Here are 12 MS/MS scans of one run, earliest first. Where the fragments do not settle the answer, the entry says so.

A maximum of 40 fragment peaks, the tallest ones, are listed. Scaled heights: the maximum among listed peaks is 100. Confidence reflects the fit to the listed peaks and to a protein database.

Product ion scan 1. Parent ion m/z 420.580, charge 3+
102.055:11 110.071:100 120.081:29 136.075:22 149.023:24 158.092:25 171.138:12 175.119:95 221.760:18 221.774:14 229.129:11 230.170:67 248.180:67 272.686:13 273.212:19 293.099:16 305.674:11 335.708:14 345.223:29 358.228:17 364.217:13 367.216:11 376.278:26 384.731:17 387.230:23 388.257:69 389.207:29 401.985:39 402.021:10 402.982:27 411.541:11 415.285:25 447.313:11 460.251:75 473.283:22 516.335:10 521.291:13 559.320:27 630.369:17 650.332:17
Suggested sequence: K[TMT6plex]GTNAVDVAR [probable]
Theoretical neutral mass: 1258.7196 Da
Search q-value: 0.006
Neutral mass: 1258.718 Da
Ions assigned:
158.09 → y1-NH3
175.12 → y1
229.13 → y2-NH3
230.17 → whole tag
345.22 → y3
415.29 → b2
460.25 → y4
516.34 → b3
559.32 → y5
630.37 → b4

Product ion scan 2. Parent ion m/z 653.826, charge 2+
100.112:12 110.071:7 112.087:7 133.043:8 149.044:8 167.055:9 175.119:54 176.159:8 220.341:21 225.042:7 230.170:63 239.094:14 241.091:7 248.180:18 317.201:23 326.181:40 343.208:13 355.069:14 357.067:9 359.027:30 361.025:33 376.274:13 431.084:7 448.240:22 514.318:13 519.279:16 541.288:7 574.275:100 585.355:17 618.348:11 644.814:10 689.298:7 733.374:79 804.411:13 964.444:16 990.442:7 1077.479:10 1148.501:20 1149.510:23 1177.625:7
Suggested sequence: [TMT6plex]-SMAVDAC[Carbamidomethyl]PAR [confident]
Theoretical neutral mass: 1305.6372 Da
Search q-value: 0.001
Organism: Oceanidesulfovibrio marinus
Neutral mass: 1305.637 Da
Ions assigned:
112.09 → imm. R-NH3
133.04 → imm. C(cam)
175.12 → y1
230.17 → whole tag
317.20 → b1
326.18 → y3-NH3
343.21 → y3
448.24 → b2
519.28 → b3
574.28 → y5
618.35 → b4
644.81 → prec-H2O²⁺
689.30 → y6
733.37 → b5
804.41 → b6
964.44 → b7
990.44 → y9

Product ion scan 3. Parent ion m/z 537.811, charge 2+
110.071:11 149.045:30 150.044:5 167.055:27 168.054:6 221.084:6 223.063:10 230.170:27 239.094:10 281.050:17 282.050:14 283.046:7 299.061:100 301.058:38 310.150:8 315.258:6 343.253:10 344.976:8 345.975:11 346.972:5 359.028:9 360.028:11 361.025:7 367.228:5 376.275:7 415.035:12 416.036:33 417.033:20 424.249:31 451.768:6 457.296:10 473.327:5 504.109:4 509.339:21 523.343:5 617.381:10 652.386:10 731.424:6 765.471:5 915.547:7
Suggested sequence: TAHLEFK[TMT6plex] [probable]
Theoretical neutral mass: 1073.6072 Da
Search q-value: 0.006
Organism: Oceanidesulfovibrio marinus
Neutral mass: 1073.607 Da
Ions assigned:
110.07 → imm. H
230.17 → whole tag
310.15 → b3
376.28 → y1
451.77 → y5²⁺
523.34 → y2
652.39 → y3
765.47 → y4

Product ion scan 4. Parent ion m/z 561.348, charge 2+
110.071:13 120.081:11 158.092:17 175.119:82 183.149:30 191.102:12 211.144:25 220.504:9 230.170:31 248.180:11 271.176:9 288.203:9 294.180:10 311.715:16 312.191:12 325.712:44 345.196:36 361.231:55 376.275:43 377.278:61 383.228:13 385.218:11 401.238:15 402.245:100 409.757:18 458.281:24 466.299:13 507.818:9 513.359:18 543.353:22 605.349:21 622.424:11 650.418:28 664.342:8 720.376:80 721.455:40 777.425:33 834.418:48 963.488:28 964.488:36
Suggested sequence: [TMT6plex]-LLGHAPLTA [confident]
Theoretical neutral mass: 1120.6807 Da
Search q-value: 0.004
Organism: Oceanidesulfovibrio marinus
Neutral mass: 1120.681 Da
Ions assigned:
110.07 → imm. H
191.10 → y2
230.17 → whole tag
294.18 → internal-PLT-H2O
312.19 → internal-PLT
325.71 → b4²⁺
361.23 → b5²⁺
383.23 → y4-H2O
401.24 → y4
409.76 → b6²⁺
466.30 → b7²⁺
507.82 → b8-H2O²⁺
513.36 → b3
622.42 → a4
650.42 → b4
721.46 → b5

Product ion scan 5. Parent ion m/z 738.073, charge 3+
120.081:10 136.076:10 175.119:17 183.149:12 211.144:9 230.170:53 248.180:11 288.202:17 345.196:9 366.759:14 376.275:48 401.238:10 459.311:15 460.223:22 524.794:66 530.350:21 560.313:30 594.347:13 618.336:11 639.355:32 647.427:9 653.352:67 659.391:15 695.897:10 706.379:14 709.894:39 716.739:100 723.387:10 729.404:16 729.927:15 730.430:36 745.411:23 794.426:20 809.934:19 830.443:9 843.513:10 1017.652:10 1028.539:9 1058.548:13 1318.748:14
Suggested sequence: [TMT6plex]-K[TMT6plex]QW[Dioxidation]DAWIAEAM[Oxidation]K[TMT6plex] [probable]
Theoretical neutral mass: 2211.1967 Da
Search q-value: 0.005
Organism: Oceanidesulfovibrio marinus
Neutral mass: 2211.197 Da
Ions assigned:
230.17 → whole tag
376.28 → y1
459.31 → y2-CH4SO
524.79 → b4²⁺
530.35 → y3-CH4SO
560.31 → b5²⁺
594.35 → y3
653.35 → b6²⁺
659.39 → y4-CH4SO
709.89 → b7²⁺
716.74 → prec-CH4SO³⁺
723.39 → y4
730.43 → y5-CH4SO
745.41 → b8²⁺
794.43 → y5
809.93 → b9²⁺
843.51 → y6-CH4SO

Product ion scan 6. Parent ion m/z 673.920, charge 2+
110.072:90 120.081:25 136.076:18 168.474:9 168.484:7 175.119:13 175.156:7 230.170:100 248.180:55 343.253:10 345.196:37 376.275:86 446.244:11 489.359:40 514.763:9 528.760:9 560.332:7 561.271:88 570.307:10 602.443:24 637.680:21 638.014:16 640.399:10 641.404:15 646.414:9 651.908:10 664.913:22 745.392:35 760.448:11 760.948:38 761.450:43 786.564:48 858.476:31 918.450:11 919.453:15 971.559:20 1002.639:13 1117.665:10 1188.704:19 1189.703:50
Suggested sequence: [TMT6plex]-DTDLALLK[TMT6plex] [confident]
Theoretical neutral mass: 1345.8223 Da
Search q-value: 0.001
Organism: Oceanidesulfovibrio marinus
Neutral mass: 1345.825 Da
Ions assigned:
230.17 → whole tag
345.20 → b1
376.28 → y1
446.24 → b2
489.36 → y2
561.27 → b3
602.44 → y3
664.91 → prec-H2O²⁺
745.39 → b5
786.56 → y5
858.48 → b6
971.56 → b7
1002.64 → y7

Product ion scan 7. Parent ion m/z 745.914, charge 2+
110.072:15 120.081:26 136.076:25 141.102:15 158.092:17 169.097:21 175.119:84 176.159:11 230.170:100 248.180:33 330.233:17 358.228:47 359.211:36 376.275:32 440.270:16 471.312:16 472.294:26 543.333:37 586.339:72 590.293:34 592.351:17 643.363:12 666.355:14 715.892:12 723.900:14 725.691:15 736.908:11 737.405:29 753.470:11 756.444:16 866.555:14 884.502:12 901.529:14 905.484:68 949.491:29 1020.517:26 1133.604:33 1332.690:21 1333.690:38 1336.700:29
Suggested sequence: [TMT6plex]-QLDGLQW[Dioxidation]TLR [probable]
Theoretical neutral mass: 1489.8092 Da
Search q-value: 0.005
Organism: Oceanidesulfovibrio marinus
Neutral mass: 1489.813 Da
Ions assigned:
158.09 → y1-NH3
175.12 → y1
230.17 → whole tag
330.23 → a1
358.23 → b1
471.31 → b2
586.34 → b3
590.29 → y4-NH3
643.36 → b4
736.91 → prec-H2O²⁺
737.41 → prec-NH3²⁺
756.44 → b5
884.50 → b6
905.48 → y7
1020.52 → y8
1133.60 → y9

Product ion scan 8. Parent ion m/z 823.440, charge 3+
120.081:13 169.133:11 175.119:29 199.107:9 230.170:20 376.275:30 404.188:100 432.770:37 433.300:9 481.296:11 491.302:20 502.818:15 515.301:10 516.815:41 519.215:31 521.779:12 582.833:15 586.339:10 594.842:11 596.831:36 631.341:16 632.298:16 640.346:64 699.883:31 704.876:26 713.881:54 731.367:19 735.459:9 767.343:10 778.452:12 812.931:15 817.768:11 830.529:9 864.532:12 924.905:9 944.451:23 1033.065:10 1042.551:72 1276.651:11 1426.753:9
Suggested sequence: [TMT6plex]-K[TMT6plex]YNPAC[Carbamidomethyl]SFPTIVLN[Deamidated]GGDR [confident]
Theoretical neutral mass: 2467.2935 Da
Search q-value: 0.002
Organism: Oceanidesulfovibrio marinus
Neutral mass: 2467.298 Da
Ions assigned:
120.08 → imm. F
175.12 → y1
199.11 → internal-PT
230.17 → whole tag
404.19 → y4
432.77 → b3²⁺
481.30 → b4²⁺
516.82 → b5²⁺
519.22 → y5
521.78 → y10²⁺
596.83 → b6²⁺
631.34 → b7-H2O²⁺
632.30 → y6
640.35 → b7²⁺
704.88 → b8-H2O²⁺
713.88 → b8²⁺
731.37 → y7
812.93 → b10²⁺
817.77 → prec-NH3³⁺
864.53 → b3
1033.07 → b14²⁺
1042.55 → y10
1276.65 → y12
1426.75 → b8

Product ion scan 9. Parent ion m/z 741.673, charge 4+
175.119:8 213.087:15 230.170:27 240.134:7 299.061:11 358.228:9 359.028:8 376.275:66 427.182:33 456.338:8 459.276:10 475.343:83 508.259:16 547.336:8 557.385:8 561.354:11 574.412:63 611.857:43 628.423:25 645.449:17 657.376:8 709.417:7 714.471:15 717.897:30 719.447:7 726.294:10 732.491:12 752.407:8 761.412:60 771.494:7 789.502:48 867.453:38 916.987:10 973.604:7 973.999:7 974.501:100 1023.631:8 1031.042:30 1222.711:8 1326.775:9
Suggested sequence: [TMT6plex]-YK[TMT6plex]ETIEPDSPDVDLIGSAVVK[TMT6plex] via the M+1 peak [confident]
Theoretical neutral mass: 2961.6519 Da
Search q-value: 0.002
Organism: Oceanidesulfovibrio marinus
Neutral mass: 2962.663 Da (M+1 peak)
Ions assigned:
213.09 → internal-PD
230.17 → whole tag
358.23 → y5-NH3²⁺
376.28 → y1
427.18 → internal-PDVD
475.34 → y2
547.34 → b5²⁺
557.39 → y3-NH3
574.41 → y3
611.86 → b6²⁺
628.42 → y4-NH3
645.45 → y4
714.47 → y5-H2O
717.90 → b8²⁺
752.41 → b9-H2O²⁺
761.41 → b9²⁺
771.49 → y6-H2O
789.50 → y6
867.45 → b11²⁺
916.99 → b12²⁺
974.50 → b13²⁺
1031.04 → b14²⁺
1222.71 → b6
1326.78 → y11-H2O

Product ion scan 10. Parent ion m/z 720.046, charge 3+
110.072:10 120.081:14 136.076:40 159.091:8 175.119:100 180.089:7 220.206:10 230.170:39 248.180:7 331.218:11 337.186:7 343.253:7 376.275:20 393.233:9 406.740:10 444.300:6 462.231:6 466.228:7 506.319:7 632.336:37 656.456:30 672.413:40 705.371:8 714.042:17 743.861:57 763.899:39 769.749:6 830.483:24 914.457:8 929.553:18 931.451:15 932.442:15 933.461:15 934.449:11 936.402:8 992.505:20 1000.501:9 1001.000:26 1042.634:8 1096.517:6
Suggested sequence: not identified
Neutral mass: 2157.116 Da

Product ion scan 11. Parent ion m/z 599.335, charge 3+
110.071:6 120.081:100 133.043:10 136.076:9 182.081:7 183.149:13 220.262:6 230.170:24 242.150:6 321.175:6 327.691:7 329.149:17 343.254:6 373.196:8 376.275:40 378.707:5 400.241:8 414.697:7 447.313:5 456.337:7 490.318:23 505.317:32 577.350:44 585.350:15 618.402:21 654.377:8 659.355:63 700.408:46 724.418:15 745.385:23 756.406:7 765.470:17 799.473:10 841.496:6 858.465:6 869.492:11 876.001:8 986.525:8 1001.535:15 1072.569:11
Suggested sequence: [TMT6plex]-LIEDVSN[Deamidated]AFSNK[TMT6plex] [probable]
Theoretical neutral mass: 1794.9769 Da
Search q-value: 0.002
Organism: Oceanidesulfovibrio marinus
Neutral mass: 1794.983 Da
Ions assigned:
120.08 → imm. F
230.17 → whole tag
343.25 → b1
376.28 → y1
456.34 → b2
490.32 → y2
577.35 → y3
700.41 → b4
724.42 → y4
799.47 → b5
1001.54 → b7
1072.57 → b8

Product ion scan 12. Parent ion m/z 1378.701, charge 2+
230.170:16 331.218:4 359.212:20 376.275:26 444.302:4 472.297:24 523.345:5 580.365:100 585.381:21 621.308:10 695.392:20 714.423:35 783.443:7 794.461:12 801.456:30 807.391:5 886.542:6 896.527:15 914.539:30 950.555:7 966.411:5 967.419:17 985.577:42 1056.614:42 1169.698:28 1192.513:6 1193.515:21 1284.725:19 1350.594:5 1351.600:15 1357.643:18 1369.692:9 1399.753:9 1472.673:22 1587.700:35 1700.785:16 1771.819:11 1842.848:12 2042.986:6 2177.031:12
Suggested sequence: [TMT6plex]-EILESIAALN[Deamidated]DC[Carbamidomethyl]SC[Carbamidomethyl]GVVDGFK[TMT6plex] [confident]
Theoretical neutral mass: 2755.3814 Da
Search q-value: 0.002
Organism: Oceanidesulfovibrio marinus
Neutral mass: 2755.387 Da
Ions assigned:
230.17 → whole tag
331.22 → a1
359.21 → b1
376.28 → y1
444.30 → a2
472.30 → b2
523.35 → y2
580.37 → y3
585.38 → b3
695.39 → y4
714.42 → b4
783.44 → b5-H2O
794.46 → y5
801.46 → b5
886.54 → a6
896.53 → b6-H2O
914.54 → b6
950.56 → y7
985.58 → b7
1056.61 → b8
1169.70 → b9
1284.73 → b10
1357.64 → y10
1369.69 → prec-H2O²⁺
1399.75 → b11
1472.67 → y11
1587.70 → y12
1700.79 → y13
1771.82 → y14
1842.85 → y15
2042.99 → y17
2177.03 → b18

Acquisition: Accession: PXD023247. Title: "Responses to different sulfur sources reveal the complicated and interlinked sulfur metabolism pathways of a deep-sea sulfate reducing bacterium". Organism: Oceanidesulfovibrio marinus. Experimental condition: run type: fraction series; strain: CS1; material: cells. Enzyme: trypsin. Measured on Q Exactive Plus (HCD).